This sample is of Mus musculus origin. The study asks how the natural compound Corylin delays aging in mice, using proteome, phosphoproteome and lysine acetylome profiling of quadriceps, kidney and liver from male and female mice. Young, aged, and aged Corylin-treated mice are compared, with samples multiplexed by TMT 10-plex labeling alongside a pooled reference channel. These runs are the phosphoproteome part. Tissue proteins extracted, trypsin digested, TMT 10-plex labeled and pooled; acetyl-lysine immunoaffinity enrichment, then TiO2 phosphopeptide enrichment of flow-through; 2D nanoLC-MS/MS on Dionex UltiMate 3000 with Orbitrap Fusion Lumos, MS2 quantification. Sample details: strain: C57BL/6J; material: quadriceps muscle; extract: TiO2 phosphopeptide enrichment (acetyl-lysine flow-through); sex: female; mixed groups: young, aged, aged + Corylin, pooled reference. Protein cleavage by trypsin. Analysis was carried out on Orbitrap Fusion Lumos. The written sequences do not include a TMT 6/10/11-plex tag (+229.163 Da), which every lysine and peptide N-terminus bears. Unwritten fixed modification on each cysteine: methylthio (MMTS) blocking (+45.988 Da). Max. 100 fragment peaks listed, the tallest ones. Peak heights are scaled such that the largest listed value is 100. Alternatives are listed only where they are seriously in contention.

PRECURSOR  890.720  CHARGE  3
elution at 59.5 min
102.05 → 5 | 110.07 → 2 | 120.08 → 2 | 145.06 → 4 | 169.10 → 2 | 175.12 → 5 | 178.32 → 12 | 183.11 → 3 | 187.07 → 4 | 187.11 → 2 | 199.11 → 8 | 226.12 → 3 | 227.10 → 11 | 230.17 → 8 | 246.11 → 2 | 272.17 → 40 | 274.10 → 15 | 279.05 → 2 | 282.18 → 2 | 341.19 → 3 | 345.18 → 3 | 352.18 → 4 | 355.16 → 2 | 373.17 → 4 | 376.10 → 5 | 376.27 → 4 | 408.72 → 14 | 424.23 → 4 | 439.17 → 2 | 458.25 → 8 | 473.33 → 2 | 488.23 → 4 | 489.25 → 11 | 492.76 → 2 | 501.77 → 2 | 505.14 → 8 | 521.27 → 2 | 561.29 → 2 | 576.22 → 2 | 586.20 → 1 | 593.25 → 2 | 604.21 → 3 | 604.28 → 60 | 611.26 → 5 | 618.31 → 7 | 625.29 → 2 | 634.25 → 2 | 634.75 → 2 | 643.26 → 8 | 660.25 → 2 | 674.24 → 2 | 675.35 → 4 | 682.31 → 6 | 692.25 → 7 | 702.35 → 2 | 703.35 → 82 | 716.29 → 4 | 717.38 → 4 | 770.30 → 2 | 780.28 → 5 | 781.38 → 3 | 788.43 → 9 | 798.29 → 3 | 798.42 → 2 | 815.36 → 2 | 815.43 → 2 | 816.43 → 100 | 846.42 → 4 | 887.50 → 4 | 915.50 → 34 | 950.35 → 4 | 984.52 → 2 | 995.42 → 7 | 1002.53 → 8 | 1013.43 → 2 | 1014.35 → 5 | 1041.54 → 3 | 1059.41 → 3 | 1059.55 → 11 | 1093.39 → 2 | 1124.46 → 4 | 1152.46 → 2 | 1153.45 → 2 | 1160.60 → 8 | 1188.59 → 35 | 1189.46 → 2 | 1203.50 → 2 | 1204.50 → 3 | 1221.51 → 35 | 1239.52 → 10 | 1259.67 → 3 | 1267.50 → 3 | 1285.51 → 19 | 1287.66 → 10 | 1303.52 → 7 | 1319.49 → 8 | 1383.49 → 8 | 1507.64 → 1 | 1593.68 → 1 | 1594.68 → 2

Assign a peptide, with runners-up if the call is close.
GSDDVLVSGEVPECEVGHM[Oxidation]S[Phospho]PR, confident

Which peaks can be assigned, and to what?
{"imm E": 102.05, "imm H": 110.07, "internal SG": 145.06, "internal VS-18": 169.10, "y1": 175.12, "internal GE": 187.07, "internal VS": 187.11, "internal PE-28": 199.11, "internal PE": 227.10, "cleaved tag": 230.17, "y2": 272.17, "internal SGE": 274.10, "internal EC": 279.05, "y3-98": 341.19, "internal VSGE": 373.17, "internal PEC": 376.10, "y3": 439.17, "y4-98": 488.23, "b3": 489.25, "internal PECE": 505.14, "y4": 586.20, "internal PECEV": 604.21, "b4": 604.28, "y5-98": 625.29, "y11-98^2": 643.26, "y11-64^2": 660.25, "a5": 675.35, "y6-98": 682.31, "y11^2": 692.25, "b5": 703.35, "y6-64": 716.29, "y6": 780.28, "y7-98": 781.38, "a6": 788.43, "b6-18": 798.42, "y7-64": 815.36, "b6": 816.43, "a7": 887.50, "b7": 915.50, "b8-18": 984.52, "b8": 1002.53, "b9-18": 1041.54, "y9-98": 1059.41, "b9": 1059.55, "y9-64": 1093.39, "a10": 1160.60, "b10": 1188.59, "b21-18^2": 1239.52, "a11": 1259.67, "y11-98": 1285.51, "b11": 1287.66, "y11-64": 1319.49, "y11": 1383.49}

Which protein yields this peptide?
Biorientation of chromosomes in cell division protein 1-like 1 (Bod1l, E9Q6J5), residues 1982 to 2003.

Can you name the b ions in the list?
b3, b4, b5, b6, b7, b8, b9, b10 and b11.

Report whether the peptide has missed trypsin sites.
None.

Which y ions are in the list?
y1, y2, y3, y4, y6 and y11.